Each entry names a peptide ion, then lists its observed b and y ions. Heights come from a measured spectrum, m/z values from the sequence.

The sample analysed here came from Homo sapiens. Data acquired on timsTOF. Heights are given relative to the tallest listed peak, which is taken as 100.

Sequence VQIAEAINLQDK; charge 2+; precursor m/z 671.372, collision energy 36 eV
228.134	61	b(2)
262.140	34	y(2)
341.218	50	b(3)
412.255	44	b(4)
503.282	70	y(4)
541.298	100	b(5)
612.335	37	b(6)
617.325	43	y(5)
725.419	61	b(7)
730.409	56	y(6)
801.446	66	y(7)
930.489	72	y(8)
952.546	44	b(9)
1001.526	75	y(9)
1114.610	69	y(10)

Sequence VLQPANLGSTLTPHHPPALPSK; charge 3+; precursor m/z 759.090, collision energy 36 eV
331.198	34	y(3)
341.218	83	b(3)
444.282	33	y(4)
492.275	53	y(9)(2+)
515.319	26	y(5)
540.801	40	y(10)(2+)
591.325	67	y(11)(2+)
612.372	27	y(6)
709.424	36	y(7)
736.435	6	b(7)
770.418	64	y(15)(2+)
846.483	5	y(8)
883.981	31	y(17)(2+)
919.500	43	y(18)(2+)
968.026	100	y(19)(2+)
983.542	19	y(9)
1032.055	66	y(20)(2+)

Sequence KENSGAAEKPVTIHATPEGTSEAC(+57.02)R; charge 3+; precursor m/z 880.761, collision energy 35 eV
622.261	85	y(5)
658.288	71	y(12)(2+)
731.886	75	b(14)(2+)
765.354	100	y(14)(2+)
817.928	64	b(16)(2+)
1006.426	84	y(9)
1107.474	11	y(10)

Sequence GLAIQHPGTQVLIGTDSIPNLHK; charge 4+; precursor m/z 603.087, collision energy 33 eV
242.150	51	b(3)
397.256	64	y(3)
462.251	47	y(8)(2+)
511.299	16	y(4)
541.285	29	y(10)(2+)
597.828	100	y(11)(2+)
608.346	79	b(12)(2+)
608.352	94	y(5)
654.370	64	y(12)(2+)
808.468	58	y(7)
923.495	33	y(8)
1003.532	50	b(10)
1024.542	42	y(9)
1063.584	49	b(21)(2+)
1081.564	40	y(10)
1215.684	43	b(12)

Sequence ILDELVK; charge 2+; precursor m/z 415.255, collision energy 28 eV
246.181	34	y(2)
342.202	100	b(3)
359.265	29	y(3)
471.245	73	b(4)
488.308	95	y(4)
603.335	57	y(5)
716.419	85	y(6)

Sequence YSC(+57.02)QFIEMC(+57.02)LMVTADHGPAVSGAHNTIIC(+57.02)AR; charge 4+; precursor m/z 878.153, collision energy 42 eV
411.133	57	b(3)
492.756	65	y(8)(2+)
519.271	65	y(4)
528.274	7	y(9)(2+)
539.192	69	b(4)
556.785	67	y(10)(2+)
600.301	70	y(11)(2+)
686.260	95	b(5)
733.403	53	y(6)
762.391	50	y(15)(2+)
799.344	45	b(6)
830.920	76	y(16)(2+)
847.445	91	y(7)
888.434	69	y(17)(2+)
923.953	70	y(18)(2+)
928.387	42	b(7)
974.476	60	y(19)(2+)
984.504	38	y(8)
1024.010	62	y(20)(2+)
1089.531	100	y(21)(2+)
1112.563	10	y(10)
1146.073	85	y(22)(2+)
1199.595	20	y(11)
1226.088	45	y(23)(2+)
1291.608	73	y(24)(2+)
1412.672	18	y(26)(2+)

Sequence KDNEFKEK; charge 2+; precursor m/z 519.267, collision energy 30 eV
276.155	60	y(2)
358.172	22	b(3)
404.250	100	y(3)
487.215	53	b(4)
551.319	64	y(4)
634.283	41	b(5)
680.361	29	y(5)
762.378	45	b(6)
794.404	42	y(6)
891.421	13	b(7)
909.431	47	y(7)

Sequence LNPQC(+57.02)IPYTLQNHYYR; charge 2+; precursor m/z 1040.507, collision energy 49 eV
453.246	74	b(4)
501.246	42	y(3)
613.276	36	b(5)
638.305	20	y(4)
726.360	50	b(6)
880.406	100	y(6)
993.490	8	y(7)
1087.524	31	b(9)
1094.538	36	y(8)
1354.654	41	y(10)

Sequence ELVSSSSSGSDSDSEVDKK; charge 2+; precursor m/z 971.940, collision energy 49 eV
243.134	100	b(2)
275.208	58	y(2)
342.202	80	b(3)
390.235	49	y(3)
429.234	19	b(4)
489.303	46	y(4)
516.266	57	b(5)
603.298	45	b(6)
618.346	52	y(5)
690.330	42	b(7)
705.378	32	y(6)
777.362	56	b(8)
820.405	14	y(7)
907.437	44	y(8)
1022.464	55	y(9)
1109.496	51	y(10)
1166.517	41	y(11)
1238.502	30	b(13)
1253.549	30	y(12)
1340.581	24	y(13)
1427.613	36	y(14)
1514.645	30	y(15)
1601.677	57	y(16)

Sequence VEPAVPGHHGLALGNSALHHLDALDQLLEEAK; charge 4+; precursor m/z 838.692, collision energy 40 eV
476.235	84	y(4)
491.249	44	b(10)(2+)
496.277	40	b(5)
589.319	80	y(5)
668.362	40	b(14)(2+)
747.894	98	y(13)(2+)
787.410	100	b(8)
830.462	50	y(7)
908.484	70	y(16)(2+)
945.489	53	y(8)
952.000	74	y(17)(2+)
1037.532	55	y(19)(2+)
1058.573	52	y(9)
1094.074	41	y(20)(2+)
1129.592	55	y(21)(2+)
1129.610	80	y(10)
1147.593	56	b(23)(2+)
1186.134	60	y(22)(2+)
1214.645	51	y(23)(2+)
1283.175	76	y(24)(2+)

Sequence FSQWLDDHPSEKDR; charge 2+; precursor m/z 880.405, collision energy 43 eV
363.166	51	b(3)
549.246	87	b(4)
662.330	10	b(5)
731.368	27	y(6)
777.357	25	b(6)
868.427	100	y(7)
983.454	10	y(8)
1029.443	69	b(8)
1098.481	72	y(9)